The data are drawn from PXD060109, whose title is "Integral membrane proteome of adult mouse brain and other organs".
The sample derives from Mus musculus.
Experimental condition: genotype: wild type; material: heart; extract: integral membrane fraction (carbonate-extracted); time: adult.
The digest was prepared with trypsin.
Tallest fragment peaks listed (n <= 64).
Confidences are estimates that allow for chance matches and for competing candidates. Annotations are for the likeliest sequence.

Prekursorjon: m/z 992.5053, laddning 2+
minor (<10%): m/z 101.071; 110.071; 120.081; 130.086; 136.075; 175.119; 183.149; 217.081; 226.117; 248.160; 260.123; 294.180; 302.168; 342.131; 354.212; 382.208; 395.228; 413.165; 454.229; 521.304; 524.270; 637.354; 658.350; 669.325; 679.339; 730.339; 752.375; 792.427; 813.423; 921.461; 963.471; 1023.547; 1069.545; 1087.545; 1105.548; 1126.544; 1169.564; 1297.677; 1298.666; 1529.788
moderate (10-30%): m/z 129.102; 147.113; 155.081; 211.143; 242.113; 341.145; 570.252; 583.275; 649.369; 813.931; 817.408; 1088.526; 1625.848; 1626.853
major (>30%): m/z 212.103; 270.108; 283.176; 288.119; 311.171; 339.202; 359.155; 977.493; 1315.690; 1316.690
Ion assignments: 147.113 y1+ | 248.160 y2+ | 395.228 y3+ | 524.270 y4+ | 637.354 y5+ | 752.375 y6+ | 977.493 y8+ | 1105.548 y9+ | 1315.690 y11+ | 658.350 y11++ | 1625.848 y15+ | 813.423 y15++ | 217.081 b2+ | 288.119 b3+ | 359.155 b4+ | 570.252 b7+ | 669.325 b8+ | 129.102 y1-H2O+ | 130.086 y1-NH3+ | 1088.526 y9-NH3+ | 1297.677 y11-H2O+ | 1298.666 y11-NH3+ | 270.108 b3-H2O+ | 341.145 b4-H2O+ | 1087.545 b12-NH3+ | 260.123 a3+ | 155.081 PG internal | 183.149 PL-CO internal | 211.143 PL internal | 212.103 PGG internal | 226.117 QP internal | 311.171 PGGV internal | 339.202 PLQ internal | 454.229 PQDL internal | 521.304 PGGVPL internal | 583.275 PQDLE internal | 679.339 PLQPQD internal | 730.339 PQDLEF internal | 101.071 immonium Q | 120.081 immonium F | 1316.690 y11+ 13C
Top candidate: [+27.9949]-TSAAPGGVPLQPQDLEFTK (0.50); else TS[+27.9949]AAPGGVPLQPQDLEFTK (0.25); else T[+27.9949]SAAPGGVPLQPQDLEFTK (0.15)
Source protein: Cytochrome b-c1 complex subunit 2, mitochondrial (Uqcrc2, Q9DB77); Location: 24-42; Species: Mus musculus; Measured neutral mass: 1982.996 Da